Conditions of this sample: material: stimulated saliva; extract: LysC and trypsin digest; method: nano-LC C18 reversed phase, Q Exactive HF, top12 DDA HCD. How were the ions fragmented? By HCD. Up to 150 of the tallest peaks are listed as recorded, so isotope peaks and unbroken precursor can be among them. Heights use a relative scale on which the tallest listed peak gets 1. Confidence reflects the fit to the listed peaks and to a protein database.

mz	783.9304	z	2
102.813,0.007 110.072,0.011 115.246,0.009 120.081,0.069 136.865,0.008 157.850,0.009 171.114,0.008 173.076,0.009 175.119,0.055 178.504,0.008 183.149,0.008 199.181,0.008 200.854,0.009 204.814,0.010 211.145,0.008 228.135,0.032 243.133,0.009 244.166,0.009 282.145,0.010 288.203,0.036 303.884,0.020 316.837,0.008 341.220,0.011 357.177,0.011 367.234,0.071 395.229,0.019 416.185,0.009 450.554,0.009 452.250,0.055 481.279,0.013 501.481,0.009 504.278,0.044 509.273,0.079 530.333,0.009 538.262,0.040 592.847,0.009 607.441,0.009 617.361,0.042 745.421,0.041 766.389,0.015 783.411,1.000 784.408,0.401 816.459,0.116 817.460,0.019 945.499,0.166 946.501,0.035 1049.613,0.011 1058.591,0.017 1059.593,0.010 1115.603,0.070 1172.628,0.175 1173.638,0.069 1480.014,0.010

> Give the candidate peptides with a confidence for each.
(pyro)-QGLIGGLEAQLSELR, confident

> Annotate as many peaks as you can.
internal-GL 171.114
y1 175.119
internal-IGG 228.135
internal-LE 243.133
b3 282.145
y2 288.203
internal-GLIG 341.220
internal-GGLE 357.177
a4 367.234
b4 395.229
b5 452.250
a6 481.279
y4 504.278
b6 509.273
y5 617.361
y6 745.421
y7 816.459
y7 isotope 817.460
y8 945.499
y8 isotope 946.501
y9 1058.591
y9 isotope 1059.593
y10 1115.603
y11 1172.628
y11 isotope 1173.638

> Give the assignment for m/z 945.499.
m/z 945.499 is due to y8, that is, the last 8 residues (EAQLSELR), charge 1+.

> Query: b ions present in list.
b3, b4, b5 and b6.